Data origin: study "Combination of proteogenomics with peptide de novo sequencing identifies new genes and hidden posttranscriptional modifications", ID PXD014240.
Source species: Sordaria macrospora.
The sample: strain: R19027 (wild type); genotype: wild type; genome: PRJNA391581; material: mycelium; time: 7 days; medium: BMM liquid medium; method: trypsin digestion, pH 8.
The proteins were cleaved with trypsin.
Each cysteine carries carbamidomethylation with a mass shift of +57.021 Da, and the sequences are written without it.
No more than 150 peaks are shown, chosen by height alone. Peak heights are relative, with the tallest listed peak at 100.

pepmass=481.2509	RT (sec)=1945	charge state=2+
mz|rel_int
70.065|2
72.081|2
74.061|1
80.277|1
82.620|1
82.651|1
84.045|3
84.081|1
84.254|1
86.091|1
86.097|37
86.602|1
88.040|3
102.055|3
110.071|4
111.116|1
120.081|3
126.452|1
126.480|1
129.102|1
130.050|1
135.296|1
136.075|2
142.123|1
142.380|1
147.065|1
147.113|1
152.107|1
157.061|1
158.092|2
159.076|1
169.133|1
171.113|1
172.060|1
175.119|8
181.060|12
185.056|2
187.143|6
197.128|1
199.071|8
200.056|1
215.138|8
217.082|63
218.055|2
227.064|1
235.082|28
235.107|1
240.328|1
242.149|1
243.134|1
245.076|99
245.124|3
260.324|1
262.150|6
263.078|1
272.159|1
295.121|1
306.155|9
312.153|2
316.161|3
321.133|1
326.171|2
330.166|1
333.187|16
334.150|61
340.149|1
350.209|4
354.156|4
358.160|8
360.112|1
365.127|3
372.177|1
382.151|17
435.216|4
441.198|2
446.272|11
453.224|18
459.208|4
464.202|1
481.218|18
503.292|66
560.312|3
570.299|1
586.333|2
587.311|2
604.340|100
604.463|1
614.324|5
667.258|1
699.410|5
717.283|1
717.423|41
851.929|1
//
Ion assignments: 175.12 [y1], 262.15 [y2], 333.19 [y3], 446.27 [y4], 503.29 [y5], 604.34 [y6], 717.42 [y7], 245.08 [b2], 358.16 [b3], 459.21 [b4], 158.09 [y1-NH3], 245.12 [y2-NH3], 316.16 [y3-NH3], 586.33 [y6-H2O], 587.31 [y6-NH3], 699.41 [y7-H2O], 350.21 [y7-H2O²⁺], 227.06 [b2-H2O], 340.15 [b3-H2O], 441.20 [b4-H2O], 88.04 [a1], 217.08 [a2], 330.17 [a3], 159.08 [internal-TG], 171.11 [internal-GL], 187.14 [internal-LT-CO], 197.13 [internal-LT-H2O], 215.14 [internal-LT], 242.15 [internal-GLA], 243.13 [internal-EL], 272.16 [internal-LTG], 74.06 [immonium T], 84.05 [immonium E-H2O], 86.10 [immonium L/I], 102.06 [immonium E]
Top hit: DELTGLASR, 99%
PTMs: none
Theoretical neutral mass: 960.4876 Da
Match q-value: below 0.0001
Protein's organism: Sordaria macrospora
Neutral mass: 960.487 Da
Stretches of unproven order: D1-E2